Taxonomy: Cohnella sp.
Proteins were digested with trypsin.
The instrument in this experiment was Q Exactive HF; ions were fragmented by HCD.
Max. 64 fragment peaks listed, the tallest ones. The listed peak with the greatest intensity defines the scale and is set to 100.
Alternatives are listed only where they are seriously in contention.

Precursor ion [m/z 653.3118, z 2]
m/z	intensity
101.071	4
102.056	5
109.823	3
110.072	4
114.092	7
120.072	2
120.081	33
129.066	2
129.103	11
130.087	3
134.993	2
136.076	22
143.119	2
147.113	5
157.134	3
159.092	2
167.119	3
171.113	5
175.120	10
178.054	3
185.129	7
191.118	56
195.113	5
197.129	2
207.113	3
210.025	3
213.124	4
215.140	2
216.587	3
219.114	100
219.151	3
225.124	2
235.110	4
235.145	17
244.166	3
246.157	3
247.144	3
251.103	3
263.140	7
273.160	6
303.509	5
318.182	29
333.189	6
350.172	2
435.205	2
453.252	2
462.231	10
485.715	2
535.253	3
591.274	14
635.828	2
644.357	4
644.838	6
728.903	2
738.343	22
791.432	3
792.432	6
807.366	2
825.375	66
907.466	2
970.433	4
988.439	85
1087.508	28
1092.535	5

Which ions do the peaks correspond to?
175.12 [y1+ +R], 246.16 [y2+ +A], 333.19 [y3+ +S], 462.23 [y4+ +E], 591.27 [y5+ +E], 738.34 [y6+ +F], 825.38 [y7+ +S], 988.44 [y8+ +Y], 1087.51 [y9+ +V], 219.11 [b2+ +AF], 318.18 [b3+ +V], 807.37 [y7-H2O+], 970.43 [y8-H2O+], 485.72 [y8-H2O++], 535.25 [y9-H2O++], 191.12 [a2+], 207.11 [SF-CO internal], 219.15 [FV-CO internal], 235.11 [SF internal], 235.15 [VY-CO internal], 247.14 [FV internal], 251.10 [YS internal], 263.14 [VY internal], 350.17 [VYS internal], 102.06 [imm(E)], 120.08 [imm(F)], 136.08 [imm(Y)]

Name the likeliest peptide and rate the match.
AFVYSFEESAR, 99%